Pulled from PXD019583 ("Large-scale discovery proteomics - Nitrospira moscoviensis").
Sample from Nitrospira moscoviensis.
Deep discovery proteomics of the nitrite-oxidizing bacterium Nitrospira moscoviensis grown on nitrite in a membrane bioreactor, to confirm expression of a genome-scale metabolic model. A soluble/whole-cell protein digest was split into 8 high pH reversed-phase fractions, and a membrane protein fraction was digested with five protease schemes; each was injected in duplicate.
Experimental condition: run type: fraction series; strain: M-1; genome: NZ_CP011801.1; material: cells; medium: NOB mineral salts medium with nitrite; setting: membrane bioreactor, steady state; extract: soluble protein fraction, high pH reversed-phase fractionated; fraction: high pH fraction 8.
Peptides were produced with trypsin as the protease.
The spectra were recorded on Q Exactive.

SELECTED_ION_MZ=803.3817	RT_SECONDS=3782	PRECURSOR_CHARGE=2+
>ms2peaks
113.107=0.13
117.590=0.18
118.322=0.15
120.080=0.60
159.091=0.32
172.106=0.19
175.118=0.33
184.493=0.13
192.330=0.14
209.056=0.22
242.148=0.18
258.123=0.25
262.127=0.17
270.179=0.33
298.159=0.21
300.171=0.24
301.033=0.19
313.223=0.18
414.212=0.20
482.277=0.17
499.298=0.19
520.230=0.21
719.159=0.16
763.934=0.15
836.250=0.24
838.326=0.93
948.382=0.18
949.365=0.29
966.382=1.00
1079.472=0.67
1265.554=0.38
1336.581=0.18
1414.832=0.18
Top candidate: VGIAWLQGTC[Carbamidomethyl]GQC[Carbamidomethyl]R [near certain, 99%]
Monoisotopic mass: 1604.7552 Da
Precursor mass error: -3.9 ppm
Explained intensity: 57%
Bonds covered: 7 of 13
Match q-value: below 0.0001
Source protein: alcohol dehydrogenase (adh, A0A0K2GJZ1)
Position in protein: 83-96
Species: Nitrospira moscoviensis
Order not fixed by the main ion series: V1-I3, G8-C10, G11-C13
Fragment ions: 159.091 immonium W; 175.118 y1; 242.148 int(LQ); 258.123 int(AW); 270.179 b3; 300.171 int(WL); 520.230 y4; 838.326 y7; 949.365 y8-NH3; 966.382 y8; 1079.472 y9; 1265.554 y10; 1336.581 y11